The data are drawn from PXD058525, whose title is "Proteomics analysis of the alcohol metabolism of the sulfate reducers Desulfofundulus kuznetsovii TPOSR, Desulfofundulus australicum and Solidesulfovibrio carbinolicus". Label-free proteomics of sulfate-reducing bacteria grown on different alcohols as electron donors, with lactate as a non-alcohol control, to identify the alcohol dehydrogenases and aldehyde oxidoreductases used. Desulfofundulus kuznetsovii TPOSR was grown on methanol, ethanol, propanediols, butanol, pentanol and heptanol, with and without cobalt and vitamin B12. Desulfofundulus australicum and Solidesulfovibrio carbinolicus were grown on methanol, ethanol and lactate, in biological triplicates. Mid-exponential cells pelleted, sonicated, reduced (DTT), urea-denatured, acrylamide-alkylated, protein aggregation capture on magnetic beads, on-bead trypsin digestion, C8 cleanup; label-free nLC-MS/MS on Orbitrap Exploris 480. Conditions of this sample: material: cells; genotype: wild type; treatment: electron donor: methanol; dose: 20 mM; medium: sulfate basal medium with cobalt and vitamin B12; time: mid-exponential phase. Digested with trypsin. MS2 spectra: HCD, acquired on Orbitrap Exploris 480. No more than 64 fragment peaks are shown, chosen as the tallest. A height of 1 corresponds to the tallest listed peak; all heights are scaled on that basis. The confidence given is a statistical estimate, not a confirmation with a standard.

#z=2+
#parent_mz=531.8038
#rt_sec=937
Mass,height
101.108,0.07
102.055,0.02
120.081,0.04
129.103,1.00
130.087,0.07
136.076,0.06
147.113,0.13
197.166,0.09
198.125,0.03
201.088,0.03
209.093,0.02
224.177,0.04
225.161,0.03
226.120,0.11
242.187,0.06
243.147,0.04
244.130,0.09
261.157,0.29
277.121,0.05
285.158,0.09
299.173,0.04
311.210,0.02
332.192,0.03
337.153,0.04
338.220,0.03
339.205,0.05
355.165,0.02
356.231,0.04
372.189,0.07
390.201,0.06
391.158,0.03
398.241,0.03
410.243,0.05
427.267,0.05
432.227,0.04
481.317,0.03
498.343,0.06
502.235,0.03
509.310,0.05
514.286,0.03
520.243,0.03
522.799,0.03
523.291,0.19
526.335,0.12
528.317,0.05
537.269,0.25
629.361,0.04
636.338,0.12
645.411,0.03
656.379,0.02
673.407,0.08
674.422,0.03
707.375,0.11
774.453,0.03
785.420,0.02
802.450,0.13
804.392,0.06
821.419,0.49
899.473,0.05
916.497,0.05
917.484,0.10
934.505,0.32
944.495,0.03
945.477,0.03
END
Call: KLNAVFENK
Chance of being right: 0.99
Alternative assignments: -
Formula: C48H79N13O14 | Calculated mass: 1061.5869 Da | Explained intensity: 86% | From protein: Ketose-bisphosphate aldolase (C3Y92_19605, A0A4P6HPT9) | Order not shown by the fragments: none
Fragment annotation: 101.108 [a1], 102.055 [E immonium], 120.081 [F immonium], 129.103 [y1-H2O], 130.087 [y1-NH3], 147.113 [y1], 224.177 [b2-H2O], 225.161 [b2-NH3], 242.187 [b2], 243.147 [y2-H2O], 244.130 [y2-NH3], 261.157 [y2], 277.121 [FE internal], 285.158 [NAV internal], 299.173 [LNA internal], 338.220 [b3-H2O], 339.205 [b3-NH3], 356.231 [b3], 372.189 [y3-H2O], 390.201 [y3], 398.241 [LNAV internal], 410.243 [b4-NH3], 427.267 [b4], 432.227 [NAVF internal], 498.343 [a5], 509.310 [b5-NH3], 520.243 [y4-NH3], 522.799 [parent-H2O²⁺], 523.291 [parent-NH3²⁺], 526.335 [b5], 537.269 [y4], 636.338 [y5], 645.411 [a6], 656.379 [b6-NH3], 673.407 [b6], 707.375 [y6], 774.453 [a7], 785.420 [b7-NH3], 802.450 [b7], 804.392 [y7-NH3], 821.419 [y7], 899.473 [b8-NH3], 916.497 [b8], 917.484 [y8-NH3], 934.505 [y8]